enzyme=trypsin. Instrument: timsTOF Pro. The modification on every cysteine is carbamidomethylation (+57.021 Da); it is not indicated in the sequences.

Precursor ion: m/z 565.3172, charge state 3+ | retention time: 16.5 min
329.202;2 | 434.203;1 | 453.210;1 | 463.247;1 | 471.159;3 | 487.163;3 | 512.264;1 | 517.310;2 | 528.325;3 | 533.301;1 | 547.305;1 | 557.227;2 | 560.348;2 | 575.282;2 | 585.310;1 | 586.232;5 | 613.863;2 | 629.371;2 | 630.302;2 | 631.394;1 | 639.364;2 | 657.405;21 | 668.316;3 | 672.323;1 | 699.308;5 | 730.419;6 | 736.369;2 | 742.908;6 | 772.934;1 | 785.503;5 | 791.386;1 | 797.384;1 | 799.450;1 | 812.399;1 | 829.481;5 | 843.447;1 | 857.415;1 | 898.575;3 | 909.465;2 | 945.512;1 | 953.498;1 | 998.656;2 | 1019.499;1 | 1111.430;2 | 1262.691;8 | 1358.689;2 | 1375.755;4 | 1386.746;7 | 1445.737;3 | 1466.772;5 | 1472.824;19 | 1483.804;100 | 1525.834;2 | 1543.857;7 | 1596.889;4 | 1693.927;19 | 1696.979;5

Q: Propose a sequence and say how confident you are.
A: PLPCNDVIKPGTVKR - very high, 99%

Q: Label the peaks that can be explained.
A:
329.202,y6(2+)
487.163,PCND internal
560.348,y5
586.232,PCNDV internal
613.863,y11(2+)
657.405,y6
699.308,PCNDVI internal
785.503,y7
898.575,y8
909.465,b8
1386.746,y12
1466.772,y13-NH3
1483.804,y13
1596.889,y14